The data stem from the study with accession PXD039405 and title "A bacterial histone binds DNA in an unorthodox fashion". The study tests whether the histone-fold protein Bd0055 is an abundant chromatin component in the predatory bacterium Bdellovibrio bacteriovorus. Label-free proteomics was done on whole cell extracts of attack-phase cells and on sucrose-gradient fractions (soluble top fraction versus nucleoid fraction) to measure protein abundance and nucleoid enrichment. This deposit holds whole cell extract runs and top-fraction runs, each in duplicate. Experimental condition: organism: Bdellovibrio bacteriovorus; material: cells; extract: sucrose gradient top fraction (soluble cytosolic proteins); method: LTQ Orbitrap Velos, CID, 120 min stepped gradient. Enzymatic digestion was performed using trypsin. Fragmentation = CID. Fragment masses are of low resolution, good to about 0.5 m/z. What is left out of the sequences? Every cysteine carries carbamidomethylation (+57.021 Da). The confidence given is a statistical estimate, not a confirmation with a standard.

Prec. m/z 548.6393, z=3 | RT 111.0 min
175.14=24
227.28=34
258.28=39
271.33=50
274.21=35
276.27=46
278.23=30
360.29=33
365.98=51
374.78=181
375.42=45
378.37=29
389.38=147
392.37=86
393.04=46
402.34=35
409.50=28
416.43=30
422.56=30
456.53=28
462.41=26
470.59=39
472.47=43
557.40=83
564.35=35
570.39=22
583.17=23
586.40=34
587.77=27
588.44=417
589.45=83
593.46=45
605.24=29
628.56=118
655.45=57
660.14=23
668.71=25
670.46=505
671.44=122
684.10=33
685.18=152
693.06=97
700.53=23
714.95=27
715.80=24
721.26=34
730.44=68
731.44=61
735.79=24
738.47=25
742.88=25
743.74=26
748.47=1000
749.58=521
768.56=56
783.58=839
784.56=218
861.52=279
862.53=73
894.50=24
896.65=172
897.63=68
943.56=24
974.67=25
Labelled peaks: 276.27 is y2 | 389.38 is y3 | 588.44 is y5 | 748.47 is y6 | 374.78 is y6^2+ | 861.52 is y7 | 974.67 is y8 | 557.40 is b5 | 670.46 is b6 | 783.58 is b7 | 392.37 is b7^2+ | 896.65 is b8 | 628.56 is b11^2+ | 685.18 is b12^2+ | 258.28 is y2-H2O | 570.39 is y5-H2O | 730.44 is y6-H2O | 693.06 is y12-H2O^2+ | 589.45 is y5 iso1 | 671.44 is b6 iso1 | 784.56 is b7 iso1 | 862.53 is y7 iso1 | 897.63 is b8 iso1
Likeliest peptide: KLDEALLLCAQLEK - 0.99
Chemical formula: C72H126N18O23S
Calculated mass: 1642.8964 Da
Mass error: -0.2 ppm
Share of listed intensity explained: 72%
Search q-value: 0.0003
Precursor neutral mass: 1642.896 Da
Residues whose order the peaks leave open: K1-A5, A10-Q11, E13-K14